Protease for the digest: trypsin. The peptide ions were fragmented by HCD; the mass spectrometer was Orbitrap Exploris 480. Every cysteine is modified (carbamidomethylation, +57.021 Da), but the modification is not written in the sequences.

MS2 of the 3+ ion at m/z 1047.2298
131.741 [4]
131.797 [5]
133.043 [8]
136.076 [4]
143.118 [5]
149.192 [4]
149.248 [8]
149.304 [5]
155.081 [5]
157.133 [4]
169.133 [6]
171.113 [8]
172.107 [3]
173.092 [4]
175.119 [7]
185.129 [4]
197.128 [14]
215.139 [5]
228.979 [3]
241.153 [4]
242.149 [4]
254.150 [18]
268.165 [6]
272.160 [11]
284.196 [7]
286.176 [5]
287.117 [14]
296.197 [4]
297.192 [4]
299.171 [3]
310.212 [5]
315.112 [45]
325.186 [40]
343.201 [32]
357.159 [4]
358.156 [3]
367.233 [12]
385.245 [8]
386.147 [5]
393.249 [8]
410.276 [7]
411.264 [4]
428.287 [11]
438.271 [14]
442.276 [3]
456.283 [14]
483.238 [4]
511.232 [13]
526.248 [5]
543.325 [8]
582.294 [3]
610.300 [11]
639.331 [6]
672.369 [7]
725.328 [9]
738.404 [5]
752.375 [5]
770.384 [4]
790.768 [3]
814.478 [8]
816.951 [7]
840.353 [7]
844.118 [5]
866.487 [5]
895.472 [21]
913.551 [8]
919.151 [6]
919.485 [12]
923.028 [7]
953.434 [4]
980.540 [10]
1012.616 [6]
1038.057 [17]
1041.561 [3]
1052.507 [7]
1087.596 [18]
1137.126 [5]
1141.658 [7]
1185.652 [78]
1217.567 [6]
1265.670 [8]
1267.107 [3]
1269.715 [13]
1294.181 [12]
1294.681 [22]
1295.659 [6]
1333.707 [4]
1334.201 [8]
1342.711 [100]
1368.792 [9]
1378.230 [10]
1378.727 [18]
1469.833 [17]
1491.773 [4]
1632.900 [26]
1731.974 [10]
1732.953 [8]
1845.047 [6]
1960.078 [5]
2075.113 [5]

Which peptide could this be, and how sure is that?
LGLTAPGCPVVDDLVYTVQEVVK[Methyl]ETVPAR
Est. probability: 90%
Next best: none close

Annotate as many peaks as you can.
{"y1": 175.119, "y3(2+)": 172.107, "y4": 442.276, "y5": 543.325, "y6": 672.369, "y7": 814.478, "y8": 913.551, "y9": 1012.616, "y10": 1141.658, "y11": 1269.715, "y12": 1368.792, "y13": 1469.833, "y14": 1632.900, "y14(2+)": 816.951, "y15": 1731.974, "y15(2+)": 866.487, "y16": 1845.047, "y16(2+)": 923.028, "y17": 1960.078, "y17(2+)": 980.540, "y18": 2075.113, "y18(2+)": 1038.057, "y19(2+)": 1087.596, "y20(2+)": 1137.126, "y21(2+)": 1185.652, "y22(2+)": 1265.670, "y23(2+)": 1294.181, "y24(2+)": 1342.711, "y25(2+)": 1378.230, "b2": 171.113, "b3": 284.196, "b4": 385.245, "b5": 456.283, "b8": 770.384, "y24-H2O(2+)": 1333.707, "y24-NH3(2+)": 1334.201, "b4-H2O": 367.233, "b5-H2O": 438.271, "b8-H2O": 752.375, "a2": 143.118, "a5": 428.287, "precursor-NH3(3+)": 1041.561, "int(PG)": 155.081, "int(PV-CO)": 169.133, "int(TA)": 173.092, "int(PV)": 197.128, "int(LT)": 215.139, "int(K[Methyl]E-H2O)": 254.150, "int(VPA)": 268.165, "int(K[Methyl]E)": 272.160, "int(LTA)": 286.176, "int(PVV)": 296.197, "int(PGC)": 315.112, "int(GLTA)": 343.201, "int(CPV)": 357.159, "int(APGC)": 386.147, "int(PGCPV)": 511.232, "int(PVVDD)": 526.248, "int(PGCPVV)": 610.300, "immonium C(cam)": 133.043, "immonium Y": 136.076, "y23(2+) M+1": 1294.681, "y25(2+) M+1": 1378.727}

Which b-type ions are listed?
b2, b3, b4, b5 and b8.

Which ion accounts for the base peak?
It is y24(2+) at m/z 1342.711: the last 24 residues (PGCPVVDDLVYTVQEVVKETVPAR), charge 2+.

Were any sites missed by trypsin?
None present.